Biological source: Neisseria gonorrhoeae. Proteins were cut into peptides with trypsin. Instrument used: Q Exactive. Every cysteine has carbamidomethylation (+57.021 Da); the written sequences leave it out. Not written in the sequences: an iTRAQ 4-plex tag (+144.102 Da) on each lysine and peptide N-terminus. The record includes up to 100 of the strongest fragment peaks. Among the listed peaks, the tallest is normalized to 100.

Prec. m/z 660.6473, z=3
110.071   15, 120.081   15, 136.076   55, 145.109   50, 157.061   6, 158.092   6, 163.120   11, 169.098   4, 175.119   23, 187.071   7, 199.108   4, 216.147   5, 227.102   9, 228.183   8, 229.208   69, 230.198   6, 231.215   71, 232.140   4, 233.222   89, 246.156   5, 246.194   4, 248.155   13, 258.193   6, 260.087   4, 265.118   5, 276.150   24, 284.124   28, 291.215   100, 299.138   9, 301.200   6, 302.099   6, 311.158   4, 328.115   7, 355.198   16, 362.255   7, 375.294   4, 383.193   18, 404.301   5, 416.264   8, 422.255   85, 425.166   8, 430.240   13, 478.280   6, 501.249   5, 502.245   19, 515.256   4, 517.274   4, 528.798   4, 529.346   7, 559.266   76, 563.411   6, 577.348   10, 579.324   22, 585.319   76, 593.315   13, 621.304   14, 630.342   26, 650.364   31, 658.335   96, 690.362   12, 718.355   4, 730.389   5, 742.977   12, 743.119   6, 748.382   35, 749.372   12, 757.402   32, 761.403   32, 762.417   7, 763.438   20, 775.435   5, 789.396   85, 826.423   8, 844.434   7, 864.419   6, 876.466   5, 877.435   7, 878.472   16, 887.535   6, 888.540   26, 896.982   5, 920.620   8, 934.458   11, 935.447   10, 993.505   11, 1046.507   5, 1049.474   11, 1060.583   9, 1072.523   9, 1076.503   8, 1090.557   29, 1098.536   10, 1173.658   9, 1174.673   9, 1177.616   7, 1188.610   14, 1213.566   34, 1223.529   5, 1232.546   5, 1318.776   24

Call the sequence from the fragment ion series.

Precursor at m/z 660.6473 and 3+, hence neutral mass 1978.920 Da.

From the C-terminus, the y series, with water plus one proton (19.018) as its origin:
y1 291.215: +272.197 = K(+144.10)
y2 422.255: +131.040 = M
y3 585.319: +163.064 = Y
y4 748.382: +163.063 = Y
y ion 1049.474: +301.092 = possibly D + W
y ion 1223.529: +174.055 = a mass that would fit S + S
The gap from the last y ion to the whole peptide (MH+) is 756.40, which corresponds to a gap that this step does not resolve

b ladder (N-terminus first), start = proton (1.007):
b1 276.150: +275.143 = M with the terminal +144.10
b3 502.245: +226.095 = possibly E + P
b4 559.266: +57.021 = G
b5 658.335: +99.069 = V
b6 757.402: +99.067 = V
b7 844.434: +87.032 = S

Across the two ladders, b 844.434 to the complement of y 1049.474: 87.03 = S

Together the steps give M[226.095 Da]GVVSS[301.092 Da]YYMK, with each open stretch written as its mass.

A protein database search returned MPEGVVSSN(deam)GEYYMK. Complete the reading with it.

226.095: PE, 226.095 by calculation
301.092: N(deam)GE, 301.091 by calculation
The whole peptide comes to 1978.926 Da, against 1978.920 measured.

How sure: secure
Fragment matches: 136.08 = imm Y; 145.11 = cleaved tag; 248.16 = a1; 260.09 = int(SN(deam)G); 276.15 = b1; 284.12 = int(PEG); 291.22 = y1; 302.10 = int(N(deam)GE); 383.19 = int(PEGV); 422.26 = y2; 502.25 = b3; 559.27 = b4; 585.32 = y3; 630.34 = a5; 658.34 = b5; 748.38 = y4; 757.40 = b6; 826.42 = b7-H2O; 844.43 = b7; 1049.47 = y7; 1223.53 = y9